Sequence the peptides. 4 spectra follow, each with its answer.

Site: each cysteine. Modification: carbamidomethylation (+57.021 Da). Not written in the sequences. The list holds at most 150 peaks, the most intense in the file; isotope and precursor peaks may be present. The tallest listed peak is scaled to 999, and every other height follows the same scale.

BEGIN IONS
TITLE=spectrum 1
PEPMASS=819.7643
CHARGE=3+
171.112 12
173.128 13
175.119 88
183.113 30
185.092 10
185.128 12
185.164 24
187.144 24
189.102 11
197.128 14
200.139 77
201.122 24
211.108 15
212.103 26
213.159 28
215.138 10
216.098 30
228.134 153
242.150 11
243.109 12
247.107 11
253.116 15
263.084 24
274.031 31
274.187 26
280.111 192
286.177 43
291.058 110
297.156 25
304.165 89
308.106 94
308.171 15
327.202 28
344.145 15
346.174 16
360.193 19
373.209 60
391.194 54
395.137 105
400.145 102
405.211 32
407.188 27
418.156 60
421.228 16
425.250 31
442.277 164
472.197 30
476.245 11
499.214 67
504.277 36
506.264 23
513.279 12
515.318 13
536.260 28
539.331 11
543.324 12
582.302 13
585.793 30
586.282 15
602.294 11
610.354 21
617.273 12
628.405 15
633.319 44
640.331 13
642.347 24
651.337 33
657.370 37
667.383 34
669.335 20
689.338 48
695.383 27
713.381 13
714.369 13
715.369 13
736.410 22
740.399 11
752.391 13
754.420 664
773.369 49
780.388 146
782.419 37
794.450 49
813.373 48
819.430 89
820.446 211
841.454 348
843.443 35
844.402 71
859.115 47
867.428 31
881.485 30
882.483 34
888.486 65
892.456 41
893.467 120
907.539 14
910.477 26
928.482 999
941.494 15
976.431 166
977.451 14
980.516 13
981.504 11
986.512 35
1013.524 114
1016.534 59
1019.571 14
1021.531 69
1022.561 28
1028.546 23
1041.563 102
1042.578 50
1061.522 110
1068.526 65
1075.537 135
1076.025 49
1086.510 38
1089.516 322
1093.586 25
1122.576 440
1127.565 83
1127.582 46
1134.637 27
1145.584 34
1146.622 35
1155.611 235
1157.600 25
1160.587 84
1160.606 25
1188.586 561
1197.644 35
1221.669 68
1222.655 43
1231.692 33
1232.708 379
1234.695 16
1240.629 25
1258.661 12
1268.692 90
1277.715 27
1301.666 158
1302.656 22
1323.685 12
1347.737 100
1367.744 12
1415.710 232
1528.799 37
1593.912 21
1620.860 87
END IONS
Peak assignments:
175.119	y1 +R
442.277	y4 +PGL
543.324	y5 +T
657.370	y6 +N
754.420	y7 +P
841.454	y8 +S
421.228	y8 2+
928.482	y9 +S
1041.563	y10 +I
1155.611	y11 +N
1268.692	y12 +I
308.106	b2 +CF
395.137	b3 +S
813.373	b7
407.188	b7 2+
976.431	b8 +Y
1089.516	b9 +L
1188.586	b10 +V
1301.666	b11 +I
651.337	b11 2+
1415.710	b12 +N
1528.799	b13 +I
425.250	y4-NH3
736.410	y7-H2O
910.477	y9-H2O
882.483	y16-NH3 2+
1022.561	y19-H2O 2+
536.260	b9-H2O 2+
585.793	b10-H2O 2+
1076.025	b20-H2O 2+
280.111	a2
1061.522	a9
1160.587	a10
819.430	precursor 3+
171.112	int. GL
173.128	int. IS-CO
183.113	int. IS-H2O
185.092	int. SP
185.128	int. LA
185.164	int. LV-CO
200.139	int. IN-CO
201.122	int. IS
212.103	int. PN
213.159	int. LV
216.098	int. NT
228.134	int. IN
327.202	int. VIN
513.279	int. HYLV
582.302	int. PLAHY
695.383	int. PLAHYL
Rank 1: CFSPLAHYLVINISSPNTPGLR picked at isotope +1, 0.99
Modified residues: only the fixed ones; Source protein: Dihydroorotate dehydrogenase (quinone), mitochondrial (NEMVEDRAFT_v1g171857, A7SLG1)

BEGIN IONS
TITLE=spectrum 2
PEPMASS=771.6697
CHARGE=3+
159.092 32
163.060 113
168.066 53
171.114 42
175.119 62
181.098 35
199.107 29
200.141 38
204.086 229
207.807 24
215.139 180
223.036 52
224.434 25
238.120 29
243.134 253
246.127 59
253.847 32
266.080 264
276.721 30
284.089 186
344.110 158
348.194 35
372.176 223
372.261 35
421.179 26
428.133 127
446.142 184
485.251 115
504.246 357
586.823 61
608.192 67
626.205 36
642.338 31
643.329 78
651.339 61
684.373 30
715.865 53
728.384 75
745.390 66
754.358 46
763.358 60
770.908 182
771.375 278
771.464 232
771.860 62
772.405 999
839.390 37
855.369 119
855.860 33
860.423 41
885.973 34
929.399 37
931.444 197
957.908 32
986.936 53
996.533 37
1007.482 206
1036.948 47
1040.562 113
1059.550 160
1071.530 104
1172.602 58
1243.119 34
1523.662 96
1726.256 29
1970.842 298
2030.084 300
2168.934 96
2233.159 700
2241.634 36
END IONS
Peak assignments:
651.339	y5
839.390	y7 +GM
1007.482	y9 +PA
504.246	y9 2+
1523.662	y14
855.369	y15 2+ +W
1970.842	y18 +GGF
2168.934	y20 +PT
159.092	immonium W
Rank 1: SGPTGGFWGGQNCPAGMTSCRK, 0.85
Modified residues: only the fixed ones; Source protein: N.vectensis toxin 7 (P0DQR3); Termini: one end was not made by the enzyme

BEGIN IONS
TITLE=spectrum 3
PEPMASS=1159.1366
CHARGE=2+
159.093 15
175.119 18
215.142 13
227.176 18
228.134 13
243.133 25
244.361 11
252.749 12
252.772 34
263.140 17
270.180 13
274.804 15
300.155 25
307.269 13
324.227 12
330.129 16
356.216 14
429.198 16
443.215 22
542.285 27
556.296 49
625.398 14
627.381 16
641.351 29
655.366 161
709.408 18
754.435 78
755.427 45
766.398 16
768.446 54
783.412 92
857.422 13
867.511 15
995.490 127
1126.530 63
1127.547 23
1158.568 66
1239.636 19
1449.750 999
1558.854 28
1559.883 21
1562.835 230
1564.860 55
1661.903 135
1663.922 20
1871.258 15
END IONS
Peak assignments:
175.119	y1 +R
783.412	y6
995.490	y8 +PD
1126.530	y9 +M
1449.750	y12 +PLL
1562.835	y13 +L
1661.903	y14 +V
227.176	b2 +LL
356.216	b3 +E
556.296	b5 +EA
655.366	b6 +V
754.435	b7 +V
867.511	b8 +L
243.133	int. LE
270.180	int. AVV
300.155	int. EAV
324.227	int. LPL
330.129	int. EEA
429.198	int. EEAV
443.215	int. LEEA
Rank 1: LLEEAVVLPLLMPDYFQGIR picked at isotope +1, 0.99
Modified residues: none; Source protein: Katanin p60 ATPase-containing subunit A1 (KATNA1, A7RMS0)

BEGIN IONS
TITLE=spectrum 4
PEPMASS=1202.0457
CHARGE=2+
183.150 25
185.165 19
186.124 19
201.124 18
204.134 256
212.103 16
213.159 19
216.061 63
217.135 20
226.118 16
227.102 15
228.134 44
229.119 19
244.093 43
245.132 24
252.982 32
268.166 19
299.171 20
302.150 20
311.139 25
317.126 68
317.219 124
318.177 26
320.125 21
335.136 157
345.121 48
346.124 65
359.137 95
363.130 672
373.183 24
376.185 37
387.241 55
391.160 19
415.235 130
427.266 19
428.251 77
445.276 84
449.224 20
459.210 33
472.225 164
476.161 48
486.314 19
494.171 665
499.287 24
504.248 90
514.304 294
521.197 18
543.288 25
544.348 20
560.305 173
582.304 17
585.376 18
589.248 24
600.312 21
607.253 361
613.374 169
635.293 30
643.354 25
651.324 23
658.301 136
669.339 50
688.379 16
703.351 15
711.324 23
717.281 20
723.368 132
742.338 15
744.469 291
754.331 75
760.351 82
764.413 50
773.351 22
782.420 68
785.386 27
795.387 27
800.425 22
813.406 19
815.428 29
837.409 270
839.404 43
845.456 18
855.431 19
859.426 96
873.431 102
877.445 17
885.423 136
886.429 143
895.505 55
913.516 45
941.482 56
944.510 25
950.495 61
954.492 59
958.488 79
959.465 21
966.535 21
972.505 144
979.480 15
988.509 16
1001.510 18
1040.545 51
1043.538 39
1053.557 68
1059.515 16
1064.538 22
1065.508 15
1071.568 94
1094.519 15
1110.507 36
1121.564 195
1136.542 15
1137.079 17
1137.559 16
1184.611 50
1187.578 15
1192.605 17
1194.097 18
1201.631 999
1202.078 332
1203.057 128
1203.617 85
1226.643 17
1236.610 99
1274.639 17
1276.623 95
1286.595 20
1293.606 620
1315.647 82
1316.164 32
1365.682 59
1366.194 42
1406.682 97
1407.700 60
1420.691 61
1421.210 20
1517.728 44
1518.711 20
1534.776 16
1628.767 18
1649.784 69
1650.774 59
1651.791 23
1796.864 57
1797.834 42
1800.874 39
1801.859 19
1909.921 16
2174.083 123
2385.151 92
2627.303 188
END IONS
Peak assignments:
204.134	y2 +GK
317.219	y3 +I
445.276	y4 +Q
560.305	y5 +D
723.368	y6 +Y
837.409	y7 +N
950.495	y8 +I
1064.538	y9 +N
1121.564	y10 +G
1293.606	y12 +GD
1406.682	y13 +I
1649.784	y15 +DQ
1796.864	y16 +F
1909.921	y17 +L
1094.519	y19 2+ +FM
216.061	b2 +[Carbamyl]-DG
363.130	b3 +F
494.171	b4 +M
607.253	b5 +L
754.331	b6 +F
1110.507	b9 +DQI
186.124	y2-H2O
427.266	y4-H2O
428.251	y4-NH3
1517.728	y14-NH3
345.121	b3-H2O
476.161	b4-H2O
589.248	b5-H2O
335.136	a3
217.135	int. ML-CO
228.134	int. NI
244.093	int. DQ
245.132	int. ML
299.171	int. QIG
376.185	int. LFD
391.160	int. FDQ
449.224	int. GFML
504.248	int. LFDQ
521.197	int. NYDQ
1650.774	y15 iso1
1651.791	y15 iso2
Rank 1: [Carbamyl]-DGFMLFDQIGDGNINYDQIGK, 0.85
Modified residues: carbamylation on the N-terminus; Source protein: EF-hand domain-containing protein (NEMVEDRAFT_v1g160634, A7RMQ2)

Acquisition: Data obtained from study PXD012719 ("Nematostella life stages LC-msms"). Taxon: Nematostella vectensis. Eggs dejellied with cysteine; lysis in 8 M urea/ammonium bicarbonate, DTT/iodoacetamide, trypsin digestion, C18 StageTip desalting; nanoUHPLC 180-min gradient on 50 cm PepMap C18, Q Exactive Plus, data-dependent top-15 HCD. The protein sample was treated with trypsin for digestion. Fragments with a clear isotope pattern were recalculated as singly charged ions.